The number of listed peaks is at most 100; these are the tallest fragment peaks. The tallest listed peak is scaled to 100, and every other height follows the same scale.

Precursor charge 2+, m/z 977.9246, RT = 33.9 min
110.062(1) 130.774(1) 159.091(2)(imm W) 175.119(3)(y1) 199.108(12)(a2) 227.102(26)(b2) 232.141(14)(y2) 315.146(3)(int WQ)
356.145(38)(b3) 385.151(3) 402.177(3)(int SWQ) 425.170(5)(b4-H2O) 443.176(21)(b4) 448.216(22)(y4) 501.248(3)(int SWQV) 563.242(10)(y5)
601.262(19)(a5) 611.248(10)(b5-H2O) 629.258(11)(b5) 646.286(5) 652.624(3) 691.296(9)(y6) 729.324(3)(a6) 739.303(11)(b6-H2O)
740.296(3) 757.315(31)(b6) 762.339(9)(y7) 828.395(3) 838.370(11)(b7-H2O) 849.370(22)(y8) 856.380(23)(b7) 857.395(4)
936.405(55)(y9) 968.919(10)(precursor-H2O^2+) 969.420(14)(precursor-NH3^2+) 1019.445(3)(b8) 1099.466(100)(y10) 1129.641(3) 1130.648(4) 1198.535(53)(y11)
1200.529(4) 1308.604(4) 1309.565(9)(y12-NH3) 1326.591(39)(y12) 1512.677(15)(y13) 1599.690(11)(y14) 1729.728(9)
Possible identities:
1. PEESWQVYSSAQDSEGR, 0.99
Error: +0.3 ppm | Backbone bonds with an ion: 14 of 16 | Source protein: Noelin (OLFM1, Q99784) | Residues: 56-72 | Protein's organism: Homo sapiens | Observed mass: 1953.835 Da

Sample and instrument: The sample was obtained from Homo sapiens. Fragmentation by HCD.